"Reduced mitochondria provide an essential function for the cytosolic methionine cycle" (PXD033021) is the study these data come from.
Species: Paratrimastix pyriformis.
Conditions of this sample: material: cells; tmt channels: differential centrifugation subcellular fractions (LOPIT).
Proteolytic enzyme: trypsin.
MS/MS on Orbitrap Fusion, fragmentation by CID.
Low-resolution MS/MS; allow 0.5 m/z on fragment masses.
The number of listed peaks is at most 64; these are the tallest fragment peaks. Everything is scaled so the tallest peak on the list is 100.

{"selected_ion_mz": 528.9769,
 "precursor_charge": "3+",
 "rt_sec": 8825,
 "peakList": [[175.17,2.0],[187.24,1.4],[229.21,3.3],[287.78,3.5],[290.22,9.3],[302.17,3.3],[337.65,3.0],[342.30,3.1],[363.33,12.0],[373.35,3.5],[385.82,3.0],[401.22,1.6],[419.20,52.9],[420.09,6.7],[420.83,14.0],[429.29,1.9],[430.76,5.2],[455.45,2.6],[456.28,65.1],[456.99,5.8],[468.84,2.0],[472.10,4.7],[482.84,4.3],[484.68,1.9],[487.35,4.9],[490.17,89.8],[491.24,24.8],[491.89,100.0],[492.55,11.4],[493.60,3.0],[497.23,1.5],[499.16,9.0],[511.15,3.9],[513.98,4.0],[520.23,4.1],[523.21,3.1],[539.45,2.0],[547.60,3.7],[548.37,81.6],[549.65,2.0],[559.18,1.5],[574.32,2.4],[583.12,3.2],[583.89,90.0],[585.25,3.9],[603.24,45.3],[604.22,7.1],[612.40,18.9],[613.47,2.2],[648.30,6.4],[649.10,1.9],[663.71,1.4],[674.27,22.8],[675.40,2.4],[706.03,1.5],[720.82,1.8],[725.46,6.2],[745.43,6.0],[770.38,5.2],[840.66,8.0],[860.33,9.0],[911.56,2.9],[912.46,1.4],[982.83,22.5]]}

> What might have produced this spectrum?
(tmt)-LGVLIDAALAEDR
Estimated confidence: 99%
Also possible: n/a

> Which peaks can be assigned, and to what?
- y1+, 175.17
- y2+, 290.22
- y5++, 302.17
- y6++, 337.65
- b5++, 363.33
- y7++, 373.35
- y3+, 419.20
- y3+ iso1, 420.09
- b6++, 420.83
- y8++, 430.76
- b7++, 456.28
- y4-H2O+, 472.10
- b8-H2O++, 482.84
- y9++, 487.35
- y4+, 490.17
- y4+ iso1, 491.24
- b8++, 491.89
- b9-H2O++, 539.45
- b9++, 548.37
- b10++, 583.89
- y5-H2O+, 585.25
- y5+, 603.24
- y5+ iso1, 604.22
- b4+, 612.40
- b4+ iso1, 613.47
- y6+, 674.27
- y6+ iso1, 675.40
- b5+, 725.46
- y7+, 745.43
- b6+, 840.66
- y8+, 860.33
- b7+, 911.56
- b7+ iso1, 912.46